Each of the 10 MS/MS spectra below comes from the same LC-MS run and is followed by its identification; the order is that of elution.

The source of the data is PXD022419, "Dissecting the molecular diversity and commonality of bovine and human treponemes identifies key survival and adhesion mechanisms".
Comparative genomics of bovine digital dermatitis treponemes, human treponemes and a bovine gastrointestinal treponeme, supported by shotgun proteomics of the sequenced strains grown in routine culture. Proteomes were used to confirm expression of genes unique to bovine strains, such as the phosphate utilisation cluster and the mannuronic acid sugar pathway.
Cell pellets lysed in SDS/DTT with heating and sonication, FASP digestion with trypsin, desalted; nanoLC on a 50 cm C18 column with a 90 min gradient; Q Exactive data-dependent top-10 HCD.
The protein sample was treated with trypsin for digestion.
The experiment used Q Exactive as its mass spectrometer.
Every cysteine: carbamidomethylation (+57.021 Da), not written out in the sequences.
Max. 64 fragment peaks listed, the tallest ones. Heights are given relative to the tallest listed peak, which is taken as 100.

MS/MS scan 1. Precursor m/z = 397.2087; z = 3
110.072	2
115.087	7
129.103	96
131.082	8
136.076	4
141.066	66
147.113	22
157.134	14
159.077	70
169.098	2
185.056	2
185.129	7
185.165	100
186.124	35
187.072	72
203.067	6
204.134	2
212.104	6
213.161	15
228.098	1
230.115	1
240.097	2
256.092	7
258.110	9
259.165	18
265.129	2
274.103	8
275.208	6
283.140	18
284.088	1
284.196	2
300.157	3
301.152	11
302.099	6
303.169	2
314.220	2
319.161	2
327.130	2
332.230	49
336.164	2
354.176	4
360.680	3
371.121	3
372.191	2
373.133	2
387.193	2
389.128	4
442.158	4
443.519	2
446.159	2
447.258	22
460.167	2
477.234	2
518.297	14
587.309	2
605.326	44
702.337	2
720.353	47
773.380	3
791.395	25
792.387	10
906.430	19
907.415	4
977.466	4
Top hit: VIADADSADGKK
Conf.: high
Peak assignments:
110.072	2	unassigned
115.087	7	unassigned
129.103	96	y1-H2O
131.082	8	int(SA-CO)
136.076	4	unassigned
141.066	66	int(SA-H2O)
147.113	22	y1
157.134	14	int(IA-CO)
159.077	70	int(SA)
169.098	2	unassigned
185.056	2	int(DS-H2O)
185.129	7	int(IA)
185.165	100	a2
186.124	35	int(GK)
187.072	72	int(AD)
203.067	6	int(DS)
204.134	2	unassigned
212.104	6	unassigned
213.161	15	b2
228.098	1	unassigned
230.115	1	unassigned
240.097	2	unassigned
256.092	7	int(ADS-H2O)
258.110	9	int(ADA)
259.165	18	unassigned
265.129	2	unassigned
274.103	8	int(ADS)
275.208	6	y2
283.140	18	unassigned
284.088	1	unassigned
284.196	2	b3
300.157	3	int(IAD)
301.152	11	int(DGK)
302.099	6	int(DAD)
303.169	2	y6^2
314.220	2	y3-H2O
319.161	2	unassigned
327.130	2	unassigned
332.230	49	y3
336.164	2	unassigned
354.176	4	unassigned
360.680	3	y7^2
371.121	3	unassigned
372.191	2	int(ADGK)
373.133	2	unassigned
387.193	2	y8-H2O^2
389.128	4	int(DADS)
442.158	4	unassigned
443.519	2	unassigned
446.159	2	unassigned
447.258	22	y4
460.167	2	unassigned
477.234	2	unassigned
518.297	14	y5
587.309	2	y6-H2O
605.326	44	y6
702.337	2	y7-H2O
720.353	47	y7
773.380	3	y8-H2O
791.395	25	y8
792.387	10	unassigned
906.430	19	y9
907.415	4	unassigned
977.466	4	y10

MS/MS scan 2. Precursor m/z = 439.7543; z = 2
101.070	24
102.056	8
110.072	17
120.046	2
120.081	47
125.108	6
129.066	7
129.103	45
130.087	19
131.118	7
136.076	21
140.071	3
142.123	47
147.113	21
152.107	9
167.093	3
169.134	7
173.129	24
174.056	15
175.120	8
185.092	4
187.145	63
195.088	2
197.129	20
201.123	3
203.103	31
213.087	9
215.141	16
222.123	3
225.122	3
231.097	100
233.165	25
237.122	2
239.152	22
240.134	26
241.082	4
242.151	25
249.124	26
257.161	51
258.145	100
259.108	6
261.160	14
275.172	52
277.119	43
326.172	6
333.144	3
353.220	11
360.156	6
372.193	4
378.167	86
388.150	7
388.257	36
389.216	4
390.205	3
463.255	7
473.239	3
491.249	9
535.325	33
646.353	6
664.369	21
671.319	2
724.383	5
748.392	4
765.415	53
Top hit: ITEFIQK
Conf.: high
Peak assignments:
101.070	24	imm(Q)
102.056	8	imm(E)
110.072	17	unassigned
120.046	2	unassigned
120.081	47	imm(F)
125.108	6	unassigned
129.066	7	unassigned
129.103	45	y1-H2O
130.087	19	y1-NH3
131.118	7	unassigned
136.076	21	unassigned
140.071	3	unassigned
142.123	47	unassigned
147.113	21	y1
152.107	9	unassigned
167.093	3	unassigned
169.134	7	unassigned
173.129	24	unassigned
174.056	15	unassigned
175.120	8	unassigned
185.092	4	unassigned
187.145	63	a2
195.088	2	unassigned
197.129	20	b2-H2O
201.123	3	unassigned
203.103	31	unassigned
213.087	9	unassigned
215.141	16	b2
222.123	3	unassigned
225.122	3	unassigned
231.097	100	unassigned
233.165	25	unassigned
237.122	2	unassigned
239.152	22	unassigned
240.134	26	unassigned
241.082	4	unassigned
242.151	25	unassigned
249.124	26	unassigned
257.161	51	y2-H2O
258.145	100	y2-NH3
259.108	6	unassigned
261.160	14	unassigned
275.172	52	y2
277.119	43	unassigned
326.172	6	b3-H2O
333.144	3	unassigned
353.220	11	unassigned
360.156	6	int(TEF-H2O)
372.193	4	int(EFI-H2O)
378.167	86	int(TEF)
388.150	7	unassigned
388.257	36	y3
389.216	4	int(FIQ)
390.205	3	int(EFI)
463.255	7	a4
473.239	3	b4-H2O
491.249	9	b4
535.325	33	y4
646.353	6	y5-H2O
664.369	21	y5
671.319	2	unassigned
724.383	5	unassigned
748.392	4	y6-NH3
765.415	53	y6

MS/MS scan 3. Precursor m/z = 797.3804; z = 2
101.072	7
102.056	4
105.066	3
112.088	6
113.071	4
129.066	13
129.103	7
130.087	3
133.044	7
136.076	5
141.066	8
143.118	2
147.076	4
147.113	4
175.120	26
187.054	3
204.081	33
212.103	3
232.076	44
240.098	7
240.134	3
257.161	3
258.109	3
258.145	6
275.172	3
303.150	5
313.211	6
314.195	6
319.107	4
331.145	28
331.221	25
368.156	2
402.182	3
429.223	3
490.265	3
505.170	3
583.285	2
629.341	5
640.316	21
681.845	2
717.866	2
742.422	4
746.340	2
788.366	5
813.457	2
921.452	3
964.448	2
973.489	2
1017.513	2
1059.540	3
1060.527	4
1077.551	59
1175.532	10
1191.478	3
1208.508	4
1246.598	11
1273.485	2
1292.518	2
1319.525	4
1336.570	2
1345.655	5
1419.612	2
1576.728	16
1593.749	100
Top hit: CAVADSCAISLDRR
Conf.: fairly high
Peak assignments:
101.072	7	unassigned
102.056	4	unassigned
105.066	3	unassigned
112.088	6	imm(R-NH3)
113.071	4	unassigned
129.066	13	unassigned
129.103	7	unassigned
130.087	3	unassigned
133.044	7	a1
136.076	5	unassigned
141.066	8	unassigned
143.118	2	unassigned
147.076	4	unassigned
147.113	4	unassigned
175.120	26	y1
187.054	3	unassigned
204.081	33	a2
212.103	3	unassigned
232.076	44	b2
240.098	7	unassigned
240.134	3	unassigned
257.161	3	unassigned
258.109	3	unassigned
258.145	6	unassigned
275.172	3	unassigned
303.150	5	a3
313.211	6	y2-H2O
314.195	6	y2-NH3
319.107	4	int(SCA)
331.145	28	b3
331.221	25	y2
368.156	2	unassigned
402.182	3	b4
429.223	3	y3-NH3
490.265	3	unassigned
505.170	3	unassigned
583.285	2	unassigned
629.341	5	y5-NH3
640.316	21	unassigned
681.845	2	y12^2
717.866	2	unassigned
742.422	4	y6-NH3
746.340	2	unassigned
788.366	5	unassigned
813.457	2	y7-NH3
921.452	3	unassigned
964.448	2	unassigned
973.489	2	y8-NH3
1017.513	2	unassigned
1059.540	3	y9-H2O
1060.527	4	y9-NH3
1077.551	59	y9
1175.532	10	unassigned
1191.478	3	unassigned
1208.508	4	unassigned
1246.598	11	y11-NH3
1273.485	2	unassigned
1292.518	2	unassigned
1319.525	4	unassigned
1336.570	2	unassigned
1345.655	5	y12-NH3
1419.612	2	unassigned
1576.728	16	unassigned
1593.749	100	precursor

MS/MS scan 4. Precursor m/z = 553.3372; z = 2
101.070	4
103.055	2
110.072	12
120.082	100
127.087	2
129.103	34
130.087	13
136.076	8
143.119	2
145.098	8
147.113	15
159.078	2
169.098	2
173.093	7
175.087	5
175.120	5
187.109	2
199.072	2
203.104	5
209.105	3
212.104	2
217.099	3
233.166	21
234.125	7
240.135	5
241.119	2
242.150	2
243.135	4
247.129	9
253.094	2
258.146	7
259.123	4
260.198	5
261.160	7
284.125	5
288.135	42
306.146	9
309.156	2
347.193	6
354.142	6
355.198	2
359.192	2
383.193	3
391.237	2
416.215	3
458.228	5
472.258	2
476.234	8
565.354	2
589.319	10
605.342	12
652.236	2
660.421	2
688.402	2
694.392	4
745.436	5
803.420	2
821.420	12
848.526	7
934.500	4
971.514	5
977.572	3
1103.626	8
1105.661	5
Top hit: KEFLQTVLK
Conf.: high
Peak assignments:
101.070	4	imm(Q)
103.055	2	unassigned
110.072	12	unassigned
120.082	100	imm(F)
127.087	2	unassigned
129.103	34	y1-H2O
130.087	13	y1-NH3
136.076	8	unassigned
143.119	2	unassigned
145.098	8	unassigned
147.113	15	y1
159.078	2	unassigned
169.098	2	unassigned
173.093	7	unassigned
175.087	5	unassigned
175.120	5	unassigned
187.109	2	unassigned
199.072	2	unassigned
203.104	5	unassigned
209.105	3	unassigned
212.104	2	unassigned
217.099	3	unassigned
233.166	21	unassigned
234.125	7	unassigned
240.135	5	b2-H2O
241.119	2	b2-NH3
242.150	2	unassigned
243.135	4	unassigned
247.129	9	unassigned
253.094	2	unassigned
258.146	7	b2
259.123	4	unassigned
260.198	5	y2
261.160	7	unassigned
284.125	5	unassigned
288.135	42	unassigned
306.146	9	unassigned
309.156	2	unassigned
347.193	6	unassigned
354.142	6	unassigned
355.198	2	unassigned
359.192	2	unassigned
383.193	3	unassigned
391.237	2	unassigned
416.215	3	unassigned
458.228	5	unassigned
472.258	2	unassigned
476.234	8	unassigned
565.354	2	unassigned
589.319	10	unassigned
605.342	12	unassigned
652.236	2	unassigned
660.421	2	unassigned
688.402	2	unassigned
694.392	4	unassigned
745.436	5	unassigned
803.420	2	unassigned
821.420	12	unassigned
848.526	7	y7
934.500	4	unassigned
971.514	5	unassigned
977.572	3	y8
1103.626	8	unassigned
1105.661	5	precursor
Probable second peptide in the scan: NFTDHAPADVIEAEK, charge 3, m/z 552.94; its peaks: y3 347.193, y4 476.234, y5 589.319, y7 803.420, y9 971.514

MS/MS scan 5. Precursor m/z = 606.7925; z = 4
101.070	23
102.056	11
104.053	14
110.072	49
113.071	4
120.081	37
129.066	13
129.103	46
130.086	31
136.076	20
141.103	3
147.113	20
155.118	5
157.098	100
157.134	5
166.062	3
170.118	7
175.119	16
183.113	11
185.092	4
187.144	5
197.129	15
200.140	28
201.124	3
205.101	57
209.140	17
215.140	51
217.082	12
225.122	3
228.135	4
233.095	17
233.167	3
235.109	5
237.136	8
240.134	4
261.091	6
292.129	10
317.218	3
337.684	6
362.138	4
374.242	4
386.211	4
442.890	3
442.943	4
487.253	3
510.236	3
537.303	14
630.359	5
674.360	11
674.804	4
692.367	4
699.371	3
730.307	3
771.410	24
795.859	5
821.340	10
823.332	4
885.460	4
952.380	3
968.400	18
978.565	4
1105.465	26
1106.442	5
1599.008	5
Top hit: TMEITDFSEKDEINPHYGAVK
Conf.: fairly high
Peak assignments:
101.070	23	unassigned
102.056	11	imm(E)
104.053	14	imm(M)
110.072	49	imm(H)
113.071	4	unassigned
120.081	37	imm(F)
129.066	13	unassigned
129.103	46	y1-H2O
130.086	31	y1-NH3
136.076	20	imm(Y)
141.103	3	unassigned
147.113	20	y1
155.118	5	unassigned
157.098	100	unassigned
157.134	5	unassigned
166.062	3	unassigned
170.118	7	unassigned
175.119	16	unassigned
183.113	11	unassigned
185.092	4	unassigned
187.144	5	unassigned
197.129	15	unassigned
200.140	28	unassigned
201.124	3	unassigned
205.101	57	a2
209.140	17	unassigned
215.140	51	unassigned
217.082	12	unassigned
225.122	3	unassigned
228.135	4	int(GAV)
233.095	17	b2
233.167	3	unassigned
235.109	5	unassigned
237.136	8	unassigned
240.134	4	unassigned
261.091	6	unassigned
292.129	10	int(YGA)
317.218	3	y3
337.684	6	y6^2
362.138	4	b3
374.242	4	y4
386.211	4	y7^2
442.890	3	unassigned
442.943	4	unassigned
487.253	3	unassigned
510.236	3	unassigned
537.303	14	y5
630.359	5	unassigned
674.360	11	y6
674.804	4	unassigned
692.367	4	unassigned
699.371	3	unassigned
730.307	3	unassigned
771.410	24	y7
795.859	5	unassigned
821.340	10	unassigned
823.332	4	unassigned
885.460	4	y8
952.380	3	unassigned
968.400	18	unassigned
978.565	4	unassigned
1105.465	26	unassigned
1106.442	5	unassigned
1599.008	5	unassigned

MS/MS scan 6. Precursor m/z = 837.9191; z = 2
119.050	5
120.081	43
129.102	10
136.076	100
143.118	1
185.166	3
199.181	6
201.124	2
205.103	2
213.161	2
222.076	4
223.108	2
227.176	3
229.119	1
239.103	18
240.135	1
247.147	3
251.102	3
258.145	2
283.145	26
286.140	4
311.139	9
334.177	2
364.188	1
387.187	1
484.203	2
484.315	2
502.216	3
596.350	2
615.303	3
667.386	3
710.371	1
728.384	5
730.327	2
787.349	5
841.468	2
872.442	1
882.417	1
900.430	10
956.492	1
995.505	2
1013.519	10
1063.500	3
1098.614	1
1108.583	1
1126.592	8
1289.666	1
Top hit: IIKEEDIDGIYFYG
Conf.: high
Peak assignments:
119.050	5	unassigned
120.081	43	imm(F)
129.102	10	unassigned
136.076	100	imm(Y)
143.118	1	unassigned
185.166	3	unassigned
199.181	6	a2
201.124	2	int(DI-CO)
205.103	2	unassigned
213.161	2	unassigned
222.076	4	unassigned
223.108	2	unassigned
227.176	3	b2
229.119	1	int(DI)
239.103	18	y2
240.135	1	int(KE-H2O)
247.147	3	unassigned
251.102	3	unassigned
258.145	2	int(KE)
283.145	26	int(YF-CO)
286.140	4	int(IDG)
311.139	9	int(YF)
334.177	2	int(GIY)
364.188	1	unassigned
387.187	1	int(KEE)
484.203	2	unassigned
484.315	2	b4
502.216	3	int(KEED)
596.350	2	unassigned
615.303	3	unassigned
667.386	3	unassigned
710.371	1	b6-H2O
728.384	5	b6
730.327	2	unassigned
787.349	5	unassigned
841.468	2	b7
872.442	1	unassigned
882.417	1	unassigned
900.430	10	unassigned
956.492	1	b8
995.505	2	b9-H2O
1013.519	10	b9
1063.500	3	unassigned
1098.614	1	a10
1108.583	1	b10-H2O
1126.592	8	b10
1289.666	1	b11

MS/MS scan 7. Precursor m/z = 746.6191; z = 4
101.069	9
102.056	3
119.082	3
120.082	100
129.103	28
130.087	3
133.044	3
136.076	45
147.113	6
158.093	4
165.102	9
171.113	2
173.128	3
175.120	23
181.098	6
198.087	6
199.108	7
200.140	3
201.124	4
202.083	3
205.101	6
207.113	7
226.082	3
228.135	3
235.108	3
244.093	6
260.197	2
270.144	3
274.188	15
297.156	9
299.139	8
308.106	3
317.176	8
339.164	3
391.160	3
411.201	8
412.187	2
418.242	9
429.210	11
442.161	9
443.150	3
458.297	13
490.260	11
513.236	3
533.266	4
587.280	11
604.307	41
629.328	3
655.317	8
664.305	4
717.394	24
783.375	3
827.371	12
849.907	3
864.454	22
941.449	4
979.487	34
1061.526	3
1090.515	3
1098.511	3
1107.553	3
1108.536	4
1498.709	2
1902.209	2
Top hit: EGKNPFQLDSKEPTASFQDFINSEVR
Conf.: fairly high
Peak assignments:
101.069	9	unassigned
102.056	3	a1
119.082	3	unassigned
120.082	100	imm(F)
129.103	28	unassigned
130.087	3	unassigned
133.044	3	unassigned
136.076	45	unassigned
147.113	6	unassigned
158.093	4	y1-NH3
165.102	9	unassigned
171.113	2	int(PT-CO)
173.128	3	unassigned
175.120	23	y1
181.098	6	int(PT-H2O)
198.087	6	unassigned
199.108	7	int(PT)
200.140	3	int(IN-CO)
201.124	4	unassigned
202.083	3	int(NS)
205.101	6	unassigned
207.113	7	int(SF-CO)
226.082	3	unassigned
228.135	3	int(IN)
235.108	3	int(SF)
244.093	6	int(QD)
260.197	2	unassigned
270.144	3	int(PTA)
274.188	15	y2
297.156	9	b3-H2O
299.139	8	unassigned
308.106	3	unassigned
317.176	8	unassigned
339.164	3	unassigned
391.160	3	int(FQD)
411.201	8	b4-H2O
412.187	2	b4-NH3
418.242	9	unassigned
429.210	11	b4
442.161	9	unassigned
443.150	3	unassigned
458.297	13	unassigned
490.260	11	y4
513.236	3	unassigned
533.266	4	unassigned
587.280	11	y5-NH3
604.307	41	y5
629.328	3	unassigned
655.317	8	b6-H2O
664.305	4	unassigned
717.394	24	y6
783.375	3	b7-H2O
827.371	12	unassigned
849.907	3	unassigned
864.454	22	y7
941.449	4	unassigned
979.487	34	y8
1061.526	3	unassigned
1090.515	3	y9-NH3
1098.511	3	b10-H2O
1107.553	3	y9
1108.536	4	unassigned
1498.709	2	unassigned
1902.209	2	unassigned

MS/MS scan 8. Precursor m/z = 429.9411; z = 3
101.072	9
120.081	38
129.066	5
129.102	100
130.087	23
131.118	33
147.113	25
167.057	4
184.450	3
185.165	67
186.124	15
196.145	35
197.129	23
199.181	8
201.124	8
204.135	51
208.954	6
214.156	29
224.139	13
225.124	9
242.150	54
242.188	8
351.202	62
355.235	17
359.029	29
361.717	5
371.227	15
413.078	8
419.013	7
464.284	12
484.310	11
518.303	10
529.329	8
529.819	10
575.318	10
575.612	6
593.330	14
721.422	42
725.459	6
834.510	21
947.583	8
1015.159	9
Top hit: VLQIIKEIFGK
Conf.: high
Peak assignments:
101.072	9	imm(Q)
120.081	38	imm(F)
129.066	5	unassigned
129.102	100	y1-H2O
130.087	23	y1-NH3
131.118	33	unassigned
147.113	25	y1
167.057	4	unassigned
184.450	3	unassigned
185.165	67	a2
186.124	15	y2-H2O
196.145	35	unassigned
197.129	23	unassigned
199.181	8	unassigned
201.124	8	unassigned
204.135	51	y2
208.954	6	unassigned
214.156	29	int(LQ-CO)
224.139	13	unassigned
225.124	9	unassigned
242.150	54	int(LQ)
242.188	8	int(IK)
351.202	62	y3
355.235	17	int(LQI)
359.029	29	unassigned
361.717	5	unassigned
371.227	15	int(IKE)
413.078	8	unassigned
419.013	7	unassigned
464.284	12	y4
484.310	11	int(IIKE)
518.303	10	unassigned
529.329	8	y9-H2O^2
529.819	10	y9-NH3^2
575.318	10	y5-H2O
575.612	6	unassigned
593.330	14	y5
721.422	42	y6
725.459	6	unassigned
834.510	21	y7
947.583	8	y8
1015.159	9	unassigned

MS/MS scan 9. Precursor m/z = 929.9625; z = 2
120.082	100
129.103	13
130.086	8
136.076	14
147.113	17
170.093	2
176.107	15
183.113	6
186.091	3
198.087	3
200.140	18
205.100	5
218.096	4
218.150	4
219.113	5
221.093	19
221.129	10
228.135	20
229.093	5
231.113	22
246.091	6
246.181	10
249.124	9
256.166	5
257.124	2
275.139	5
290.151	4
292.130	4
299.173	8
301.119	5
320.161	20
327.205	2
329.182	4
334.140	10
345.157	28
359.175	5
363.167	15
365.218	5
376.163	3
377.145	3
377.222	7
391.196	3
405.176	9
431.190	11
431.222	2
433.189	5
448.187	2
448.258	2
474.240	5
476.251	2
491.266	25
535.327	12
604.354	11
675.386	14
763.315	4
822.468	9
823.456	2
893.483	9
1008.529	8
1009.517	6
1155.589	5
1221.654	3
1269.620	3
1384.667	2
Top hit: FTNLNNFDAFAINMVK
Conf.: high
Peak assignments:
120.082	100	imm(F)
129.103	13	y1-H2O
130.086	8	y1-NH3
136.076	14	unassigned
147.113	17	y1
170.093	2	unassigned
176.107	15	unassigned
183.113	6	unassigned
186.091	3	unassigned
198.087	3	unassigned
200.140	18	int(NL-CO)
205.100	5	unassigned
218.096	4	int(NM-CO)
218.150	4	unassigned
219.113	5	int(AF)
221.093	19	unassigned
221.129	10	a2
228.135	20	int(NL)
229.093	5	int(NN)
231.113	22	b2-H2O
246.091	6	int(NM)
246.181	10	y2
249.124	9	b2
256.166	5	unassigned
257.124	2	unassigned
275.139	5	unassigned
290.151	4	int(AFA)
292.130	4	unassigned
299.173	8	int(AIN)
301.119	5	unassigned
320.161	20	unassigned
327.205	2	unassigned
329.182	4	int(TNL)
334.140	10	int(FDA)
345.157	28	b3-H2O
359.175	5	int(INM)
363.167	15	b3
365.218	5	unassigned
376.163	3	int(NNF)
377.145	3	int(NFD)
377.222	7	y3
391.196	3	unassigned
405.176	9	int(DAFA)
431.190	11	unassigned
431.222	2	unassigned
433.189	5	unassigned
448.187	2	unassigned
448.258	2	a4
474.240	5	y4-NH3
476.251	2	b4
491.266	25	y4
535.327	12	unassigned
604.354	11	y5
675.386	14	y6
763.315	4	unassigned
822.468	9	unassigned
823.456	2	unassigned
893.483	9	y8
1008.529	8	y9
1009.517	6	unassigned
1155.589	5	y10
1221.654	3	unassigned
1269.620	3	y11
1384.667	2	unassigned
Probable second peptide in the scan: YGVVAFGSSLDQVGLFAK, charge 2, m/z 929.50; its peaks: y2 218.150, b2 221.093, b3 320.161, y3 365.218, y5 535.327, y12 1221.654

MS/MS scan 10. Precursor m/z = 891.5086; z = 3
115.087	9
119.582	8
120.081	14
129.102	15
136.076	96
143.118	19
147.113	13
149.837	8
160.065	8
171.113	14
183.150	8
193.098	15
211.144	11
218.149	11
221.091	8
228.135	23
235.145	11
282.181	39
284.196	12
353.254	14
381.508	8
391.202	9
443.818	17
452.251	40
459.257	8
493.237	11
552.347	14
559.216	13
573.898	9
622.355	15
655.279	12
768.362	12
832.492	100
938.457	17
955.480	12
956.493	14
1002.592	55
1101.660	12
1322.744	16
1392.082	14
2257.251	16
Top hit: INSNNELIGIIGLGYVGLPLAVSFAK
Conf.: fairly high
Peak assignments:
115.087	9	unassigned
119.582	8	unassigned
120.081	14	imm(F)
129.102	15	y1-H2O
136.076	96	imm(Y)
143.118	19	int(IG-CO)
147.113	13	y1
149.837	8	unassigned
160.065	8	unassigned
171.113	14	int(IG)
183.150	8	int(LP-CO)
193.098	15	int(GY-CO)
211.144	11	int(LP)
218.149	11	y2
221.091	8	int(GY)
228.135	23	b2
235.145	11	unassigned
282.181	39	int(PLA)
284.196	12	int(LIG)
353.254	14	unassigned
381.508	8	unassigned
391.202	9	unassigned
443.818	17	unassigned
452.251	40	y4
459.257	8	unassigned
493.237	11	unassigned
552.347	14	unassigned
559.216	13	unassigned
573.898	9	unassigned
622.355	15	y6
655.279	12	b6-NH3
768.362	12	b7-NH3
832.492	100	y8
938.457	17	b9-NH3
955.480	12	b9
956.493	14	unassigned
1002.592	55	y10
1101.660	12	y11
1322.744	16	unassigned
1392.082	14	unassigned
2257.251	16	unassigned